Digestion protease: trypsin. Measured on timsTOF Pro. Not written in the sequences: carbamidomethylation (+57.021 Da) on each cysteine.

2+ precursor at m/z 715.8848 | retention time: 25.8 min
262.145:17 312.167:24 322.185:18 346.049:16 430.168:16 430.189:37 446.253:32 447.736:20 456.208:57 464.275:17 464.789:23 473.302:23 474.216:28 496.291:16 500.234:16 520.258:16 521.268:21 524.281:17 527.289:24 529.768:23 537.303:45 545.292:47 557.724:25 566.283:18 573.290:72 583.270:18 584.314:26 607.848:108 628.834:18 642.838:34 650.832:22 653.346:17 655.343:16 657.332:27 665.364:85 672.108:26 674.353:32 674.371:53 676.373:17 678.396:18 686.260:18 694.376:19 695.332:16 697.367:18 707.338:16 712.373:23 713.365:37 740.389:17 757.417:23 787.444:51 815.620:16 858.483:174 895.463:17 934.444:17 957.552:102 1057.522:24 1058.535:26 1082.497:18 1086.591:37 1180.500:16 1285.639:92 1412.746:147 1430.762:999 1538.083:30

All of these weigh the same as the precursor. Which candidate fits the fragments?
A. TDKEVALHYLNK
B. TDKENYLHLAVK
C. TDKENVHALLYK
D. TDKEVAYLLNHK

A - TDKEVALHYLNK. Count of matched b and y ions: 14 for A, 6 for B, 6 for C and 9 for D.

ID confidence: near certain, 99%
Annotation:
322.185  ALH internal
447.736  b8^2
456.208  b4-H2O
474.216  b4
520.258  b9-H2O^2
537.303  y4
545.292  a5
573.290  b5
607.848  y10^2
642.838  b11^2
657.332  y5-NH3
665.364  y11^2
674.371  y5
740.389  b7-NH3
757.417  b7
787.444  y6
858.483  y7
957.552  y8
1057.522  b9
1058.535  b9 13C
1086.591  y9
1430.762  p